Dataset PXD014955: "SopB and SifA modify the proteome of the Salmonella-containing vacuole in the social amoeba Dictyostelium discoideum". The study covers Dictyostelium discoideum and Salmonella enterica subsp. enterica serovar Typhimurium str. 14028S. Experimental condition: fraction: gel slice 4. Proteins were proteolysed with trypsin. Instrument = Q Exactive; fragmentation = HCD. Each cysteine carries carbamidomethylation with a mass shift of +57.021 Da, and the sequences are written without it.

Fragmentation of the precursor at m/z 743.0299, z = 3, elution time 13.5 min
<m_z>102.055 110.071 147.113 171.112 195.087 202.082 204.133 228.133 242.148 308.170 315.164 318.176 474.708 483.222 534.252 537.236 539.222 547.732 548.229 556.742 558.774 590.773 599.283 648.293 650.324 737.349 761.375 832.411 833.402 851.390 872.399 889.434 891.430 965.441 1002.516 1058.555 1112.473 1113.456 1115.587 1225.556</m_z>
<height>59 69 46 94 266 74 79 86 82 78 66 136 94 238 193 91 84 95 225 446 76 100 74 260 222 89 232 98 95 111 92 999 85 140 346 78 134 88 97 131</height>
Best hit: GHLDNISNNM(ox)LIGAINSENGK
Probability: 99%
Lower-ranked matches: none
Elemental formula: C91H151N29O34S | Bonds covered: 17 of 20 | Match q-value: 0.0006 | Protein's organism: Dictyostelium discoideum | Neutral mass: 2226.068 Da | Residues the ladder does not order: G1-H2, D4-N5, S17-E18
Assignments: y1 at 147.113; y2 at 204.133; y3 at 318.176; y5 at 534.252; y6 at 648.293; y7 at 761.375; y8 at 832.411; y9 at 889.434; y10 at 1002.516; b2 at 195.087; b3 at 308.170; b5 at 537.236; b6 at 650.324; b7 at 737.349; b8 at 851.390; b9 at 965.441; b9^2 at 483.222; b10 at 1112.473; b10^2 at 556.742; b11 at 1225.556; y9-NH3 at 872.399; b9-NH3^2 at 474.708; b10-H2O^2 at 547.732; b10-NH3^2 at 548.229; int. IG at 171.112; int. SN at 202.082; int. NI at 228.133; int. IGA at 242.148; int. NIS at 315.164; imm E at 102.055; imm H at 110.071